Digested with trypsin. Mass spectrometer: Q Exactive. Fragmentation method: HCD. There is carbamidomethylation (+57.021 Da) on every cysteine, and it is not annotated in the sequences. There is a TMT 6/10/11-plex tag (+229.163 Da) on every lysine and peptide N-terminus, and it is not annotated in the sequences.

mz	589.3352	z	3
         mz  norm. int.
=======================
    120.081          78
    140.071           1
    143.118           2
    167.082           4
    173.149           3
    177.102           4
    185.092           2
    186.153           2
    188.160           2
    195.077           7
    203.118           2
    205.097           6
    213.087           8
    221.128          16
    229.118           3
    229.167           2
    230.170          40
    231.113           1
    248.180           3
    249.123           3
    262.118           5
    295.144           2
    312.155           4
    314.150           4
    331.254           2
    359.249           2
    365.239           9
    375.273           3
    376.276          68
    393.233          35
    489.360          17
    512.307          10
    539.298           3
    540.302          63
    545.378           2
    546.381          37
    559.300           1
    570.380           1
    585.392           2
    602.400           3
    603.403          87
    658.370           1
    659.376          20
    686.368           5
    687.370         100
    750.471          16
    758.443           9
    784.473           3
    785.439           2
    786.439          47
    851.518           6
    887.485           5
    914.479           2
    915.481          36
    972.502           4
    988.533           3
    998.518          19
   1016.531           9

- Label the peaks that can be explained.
  376.276 y1, 489.360 y2, 546.381 y3, 603.403 y4, 750.471 y5, 851.518 y6, 393.233 b1, 540.302 b2, 687.370 b3, 786.439 b4, 915.481 b5, 1016.531 b6, 359.249 y1-NH3, 585.392 y4-H2O, 998.518 b6-H2O, 365.239 a1, 512.307 a2, 659.376 a3, 758.443 a4, 887.485 a5, 988.533 a6, 177.102 internal-FG-CO, 205.097 internal-FG, 221.128 internal-TF-CO, 229.118 internal-VE, 231.113 internal-TF-H2O, 249.123 internal-TF, 262.118 internal-FGG, 295.144 internal-FF, 120.081 immonium F, 230.170 cleaved tag

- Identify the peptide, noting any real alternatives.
  1. YFFVETFGGLK (prob. 0.99)

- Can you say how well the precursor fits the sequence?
  Using the theoretical m/z of 589.3358, one obtains an error of -1.1 ppm.

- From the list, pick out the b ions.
  b1, b2, b3, b4, b5 and b6.

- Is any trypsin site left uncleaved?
  The peptide contains none.

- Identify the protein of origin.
  Collagen alpha-6(VI) chain (COL6A6, A6NMZ7), residues 966 to 976.